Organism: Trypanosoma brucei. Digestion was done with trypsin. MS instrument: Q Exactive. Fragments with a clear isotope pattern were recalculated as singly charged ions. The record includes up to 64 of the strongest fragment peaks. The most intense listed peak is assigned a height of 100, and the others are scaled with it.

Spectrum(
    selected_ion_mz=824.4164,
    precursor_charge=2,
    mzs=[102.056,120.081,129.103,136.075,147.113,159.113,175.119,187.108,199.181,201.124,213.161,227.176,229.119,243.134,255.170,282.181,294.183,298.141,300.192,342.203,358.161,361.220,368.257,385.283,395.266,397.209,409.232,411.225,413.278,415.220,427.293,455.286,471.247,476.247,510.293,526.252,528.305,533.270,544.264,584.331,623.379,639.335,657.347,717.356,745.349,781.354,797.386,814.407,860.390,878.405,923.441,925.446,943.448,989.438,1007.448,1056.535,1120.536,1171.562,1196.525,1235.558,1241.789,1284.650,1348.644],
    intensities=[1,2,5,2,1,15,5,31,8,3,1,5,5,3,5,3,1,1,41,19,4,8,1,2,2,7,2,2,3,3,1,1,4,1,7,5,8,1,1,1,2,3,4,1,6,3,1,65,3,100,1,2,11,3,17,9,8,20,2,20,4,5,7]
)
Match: SVLIDLEPGTM(ox)DSVR (0.99)
PTMs: oxidation on M11
Bond coverage: 10 of 14
Neutral mass: 1646.818 Da
Peak annotations:
imm E	102.056
a2	159.113
y1	175.119
b2	187.108
int LI-CO	199.181
int ID-CO	201.124
int VL	213.161
int LI	227.176
int ID	229.119
int LE	243.134
b3-H2O	282.181
b3	300.192
int LID	342.203
int DLE	358.161
y3	361.220
a4	385.283
b4-H2O	395.266
int LEPG	397.209
b4	413.278
int LIDL	455.286
int IDLE	471.247
y4	476.247
b5-H2O	510.293
b5	528.305
b6-H2O	623.379
y7-CH4SO	717.356
y7	781.354
y8-CH4SO	814.407
y8-H2O	860.390
y8	878.405
y9-CH4SO	943.448
y9-H2O	989.438
y9	1007.448
y10-CH4SO	1056.535
y10	1120.536
y11-CH4SO	1171.562
y11	1235.558
y12-CH4SO	1284.650
y12	1348.644